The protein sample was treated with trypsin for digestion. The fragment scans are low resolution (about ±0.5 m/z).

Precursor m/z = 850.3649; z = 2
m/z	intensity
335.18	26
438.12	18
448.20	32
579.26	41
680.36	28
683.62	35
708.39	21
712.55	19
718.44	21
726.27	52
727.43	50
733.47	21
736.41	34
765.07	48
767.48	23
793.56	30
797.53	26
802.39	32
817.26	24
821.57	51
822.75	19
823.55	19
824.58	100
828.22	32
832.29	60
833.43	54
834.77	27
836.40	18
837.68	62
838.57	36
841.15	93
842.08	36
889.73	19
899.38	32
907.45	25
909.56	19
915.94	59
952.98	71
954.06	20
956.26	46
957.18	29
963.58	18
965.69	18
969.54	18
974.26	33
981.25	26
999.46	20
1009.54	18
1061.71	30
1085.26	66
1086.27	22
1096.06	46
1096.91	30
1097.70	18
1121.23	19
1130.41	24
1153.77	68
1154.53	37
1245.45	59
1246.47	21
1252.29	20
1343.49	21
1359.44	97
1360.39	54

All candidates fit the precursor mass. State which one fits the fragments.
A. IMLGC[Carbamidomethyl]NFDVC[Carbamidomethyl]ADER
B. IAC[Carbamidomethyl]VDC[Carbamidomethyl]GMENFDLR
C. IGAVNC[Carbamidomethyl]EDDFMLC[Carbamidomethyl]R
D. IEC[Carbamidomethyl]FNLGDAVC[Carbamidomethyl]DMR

Final answer: C, IGAVNC[Carbamidomethyl]EDDFMLC[Carbamidomethyl]R. Totals of matched b and y ions: 2 for A, 3 for B, 15 for C and 3 for D.

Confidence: near certain
Marked peaks:
335.18	y2
438.12	b5-NH3
448.20	y3
579.26	y4
680.36	y10++
708.39	y5-H2O
726.27	y5
956.26	y7
957.18	y7 13C
974.26	b9
1085.26	y8
1086.27	y8 13C
1121.23	b10
1245.45	y9
1246.47	y9 13C
1252.29	b11
1359.44	y10
1360.39	y10 13C